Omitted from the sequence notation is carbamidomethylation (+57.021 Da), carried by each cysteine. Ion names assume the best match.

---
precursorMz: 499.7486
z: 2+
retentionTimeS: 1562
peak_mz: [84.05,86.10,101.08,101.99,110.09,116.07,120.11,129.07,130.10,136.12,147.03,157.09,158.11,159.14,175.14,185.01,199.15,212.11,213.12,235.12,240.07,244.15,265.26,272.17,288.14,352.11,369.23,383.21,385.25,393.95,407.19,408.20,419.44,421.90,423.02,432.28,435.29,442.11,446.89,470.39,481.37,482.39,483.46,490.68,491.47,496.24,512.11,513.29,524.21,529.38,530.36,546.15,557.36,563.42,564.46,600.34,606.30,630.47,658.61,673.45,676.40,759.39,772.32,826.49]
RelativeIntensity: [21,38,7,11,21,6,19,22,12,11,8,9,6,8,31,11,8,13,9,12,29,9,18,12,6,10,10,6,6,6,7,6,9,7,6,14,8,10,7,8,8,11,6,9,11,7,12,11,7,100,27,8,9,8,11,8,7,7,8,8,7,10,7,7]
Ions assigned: 175.14 (y1 +R); 288.14 (y2 +L); 432.28 (y4 +GS); 529.38 (y5 +P); 265.26 (y5(2+)); 630.47 (y6 +T); 759.39 (y7 +E); 240.07 (b2 +(pyro)-QQ); 369.23 (b3 +E); 470.39 (b4 +T); 157.09 (y1-H2O); 352.11 (b3-NH3); 606.30 (b6-H2O); 84.05 (a1); 212.11 (a2); 490.68 (precursor-H2O(2+)); 86.10 (imm L/I); 530.36 (y5 iso1)
Top hit: (pyro)-QQETPGSLR
Reliability: secure
Modified residues: cyclisation to pyroglutamate on the N-terminus | Molecular formula: C41H67N13O16 | Calculated mass: 997.4829 Da | Error: -0.2 ppm | Backbone bonds with an ion: 6 of 8 | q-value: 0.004 | Protein's organism: Toxoplasma gondii | Neutral mass: 997.483 Da

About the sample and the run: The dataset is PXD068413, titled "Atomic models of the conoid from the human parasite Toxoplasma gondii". Sample source (organism): Toxoplasma gondii. Protein cleavage by trypsin. MS/MS acquired on Orbitrap Eclipse. Fragment m/z values are accurate only to about 0.5.